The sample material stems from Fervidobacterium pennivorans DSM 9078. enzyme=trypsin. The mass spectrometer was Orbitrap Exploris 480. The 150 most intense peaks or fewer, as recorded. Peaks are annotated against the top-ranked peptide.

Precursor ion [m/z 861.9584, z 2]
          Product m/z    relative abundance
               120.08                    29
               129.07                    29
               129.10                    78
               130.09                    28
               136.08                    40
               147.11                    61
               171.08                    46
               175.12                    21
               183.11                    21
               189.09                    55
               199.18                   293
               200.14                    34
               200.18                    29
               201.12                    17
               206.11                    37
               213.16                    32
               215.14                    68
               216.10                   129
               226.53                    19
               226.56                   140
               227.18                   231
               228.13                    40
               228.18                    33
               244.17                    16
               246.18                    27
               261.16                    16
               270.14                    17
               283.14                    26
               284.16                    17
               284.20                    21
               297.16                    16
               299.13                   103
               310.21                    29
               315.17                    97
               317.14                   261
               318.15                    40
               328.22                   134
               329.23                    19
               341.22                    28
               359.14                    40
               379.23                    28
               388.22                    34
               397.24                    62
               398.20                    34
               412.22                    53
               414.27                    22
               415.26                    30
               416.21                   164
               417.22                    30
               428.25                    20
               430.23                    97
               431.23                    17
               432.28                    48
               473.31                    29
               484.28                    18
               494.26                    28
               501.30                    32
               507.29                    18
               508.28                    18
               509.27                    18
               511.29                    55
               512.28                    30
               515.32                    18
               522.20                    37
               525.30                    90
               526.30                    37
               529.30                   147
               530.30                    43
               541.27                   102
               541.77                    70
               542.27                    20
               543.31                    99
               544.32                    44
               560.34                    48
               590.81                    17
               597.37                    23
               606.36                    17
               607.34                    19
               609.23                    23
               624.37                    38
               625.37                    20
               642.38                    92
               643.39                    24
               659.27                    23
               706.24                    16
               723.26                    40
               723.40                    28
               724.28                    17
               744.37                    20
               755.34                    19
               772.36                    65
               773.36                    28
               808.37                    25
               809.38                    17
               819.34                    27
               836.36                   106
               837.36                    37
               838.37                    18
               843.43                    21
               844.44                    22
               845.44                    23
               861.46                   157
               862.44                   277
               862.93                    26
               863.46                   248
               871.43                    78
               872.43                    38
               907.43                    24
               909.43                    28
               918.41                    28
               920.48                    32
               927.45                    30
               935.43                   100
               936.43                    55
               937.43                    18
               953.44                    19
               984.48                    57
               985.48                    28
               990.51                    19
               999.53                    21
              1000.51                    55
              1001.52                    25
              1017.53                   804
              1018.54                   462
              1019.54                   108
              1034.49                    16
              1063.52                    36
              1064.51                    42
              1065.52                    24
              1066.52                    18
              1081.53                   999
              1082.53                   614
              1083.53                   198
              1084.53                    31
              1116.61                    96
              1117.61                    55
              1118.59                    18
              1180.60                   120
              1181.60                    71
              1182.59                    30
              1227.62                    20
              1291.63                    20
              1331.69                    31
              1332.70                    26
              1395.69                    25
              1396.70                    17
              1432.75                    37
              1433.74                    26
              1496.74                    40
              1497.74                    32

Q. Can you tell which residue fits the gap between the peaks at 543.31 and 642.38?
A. Between the peaks lies a gap of 99.07, matching valine (V), for which the residue mass is 99.07.

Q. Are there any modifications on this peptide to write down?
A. Yes, the peptide carries oxidation on M10.

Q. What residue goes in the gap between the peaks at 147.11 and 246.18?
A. The two peaks differ by 99.07; this matches valine (V), residue mass 99.07.

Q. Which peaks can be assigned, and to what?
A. y(1) 147.11 | y(2) 246.18 | y(4) 473.31 | y(5) 560.34 | y(6) 723.40 | y(9) 984.48 | y(10) 1081.53 | y(10)^2 541.27 | y(11) 1180.60 | y(11)^2 590.81 | y(13) 1395.69 | y(14) 1496.74 | b(2) 227.18 | b(3) 328.22 | b(4) 415.26 | b(5) 543.31 | b(6) 642.38 | b(10) 1000.51 | y(1)-H2O 129.10 | y(1)-NH3 130.09 | y(8)-CH4SO 863.46 | y(9)-CH4SO 920.48 | y(10)-CH4SO 1017.53 | y(10)-H2O 1063.52 | y(10)-NH3 1064.51 | y(10)-CH4SO^2 509.27 | y(11)-CH4SO 1116.61 | y(12)-NH3 1291.63 | y(13)-CH4SO 1331.69 | b(3)-H2O 310.21 | b(4)-H2O 397.24 | b(5)-H2O 525.30 | b(6)-H2O 624.37 | a(2) 199.18 | a(5) 515.32 | internal-TS-H2O 171.08 | internal-TS 189.09 | internal-QV-CO 200.14 | internal-LV 213.16 | internal-IT 215.14 | internal-SQ 216.10 | internal-QV 228.13 | internal-SQV-H2O 297.16 | internal-TSQ-H2O 299.13 | internal-SQV 315.17 | internal-TSQ 317.14 | internal-PGGM(+15.99) 359.14 | internal-SQVP 412.22 | internal-TSQV 416.21 | internal-ITSQ 430.23 | internal-PGGM(+15.99)Y 522.20 | internal-PGGM(+15.99)YS 609.23 | imm(Y) 136.08 | a(2) 13C 200.18 | b(2) 13C 228.18 | internal-TSQ 13C 318.15 | b(3) 13C 329.23 | internal-TSQV 13C 417.22 | internal-ITSQ 13C 431.23 | b(5)-H2O 13C 526.30 | y(10)^2 13C 541.77 | y(10)^2 13C2 542.27 | b(5) 13C 544.32 | b(6) 13C 643.39 | y(9) 13C 985.48 | b(10) 13C 1001.52 | y(10)-CH4SO 13C 1018.54 | y(10)-CH4SO 13C2 1019.54 | y(10) 13C 1082.53 | y(10) 13C2 1083.53 | y(10) 13C3 1084.53 | y(11)-CH4SO 13C 1117.61 | y(11) 13C 1181.60 | y(13)-CH4SO 13C 1332.70 | y(13) 13C 1396.70 | y(14) 13C 1497.74

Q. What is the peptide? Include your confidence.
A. {"IITSQVPGGM(+15.99)YSNLVK": "99%"}

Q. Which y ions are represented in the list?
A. y1, y2, y4, y5, y6, y9, y10, y11, y13 and y14.

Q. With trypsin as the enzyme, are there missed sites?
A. It has none.